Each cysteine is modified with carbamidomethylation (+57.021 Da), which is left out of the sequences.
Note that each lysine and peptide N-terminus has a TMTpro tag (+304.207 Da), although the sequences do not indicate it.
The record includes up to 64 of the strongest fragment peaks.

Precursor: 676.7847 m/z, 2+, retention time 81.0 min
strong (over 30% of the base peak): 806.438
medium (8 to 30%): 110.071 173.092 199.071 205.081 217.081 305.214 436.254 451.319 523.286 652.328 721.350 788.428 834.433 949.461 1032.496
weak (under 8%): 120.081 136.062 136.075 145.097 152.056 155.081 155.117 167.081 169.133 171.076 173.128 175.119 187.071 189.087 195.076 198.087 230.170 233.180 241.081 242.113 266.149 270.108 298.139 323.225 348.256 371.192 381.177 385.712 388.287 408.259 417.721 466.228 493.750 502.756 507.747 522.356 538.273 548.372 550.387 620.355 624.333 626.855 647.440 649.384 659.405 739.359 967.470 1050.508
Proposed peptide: MSES(ph)LDTAD
Estimated confidence: 75%
Close rivals: MSESLDT(ph)AD - 25%
Organism: Rattus norvegicus
Explained peaks, assuming the first:
- 187.071: y2-H2O
- 205.081: y2
- 305.214: intact tag
- 408.259: a1
- 436.254: b1
- 523.286: b2
- 624.333: a3
- 652.328: b3
- 721.350: b4-H3PO4
- 834.433: b5-H3PO4
- 949.461: b6-H3PO4
- 1050.508: b7-H3PO4

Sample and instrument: The sample originates from Rattus norvegicus. Sample conditions: material: hippocampus; time: aged (70 weeks old at start); extract: phosphopeptide enrichment; tmt mix: ethanol gavage and water gavage rats; fraction: 11. enzyme=trypsin. Spectra from Q Exactive HF.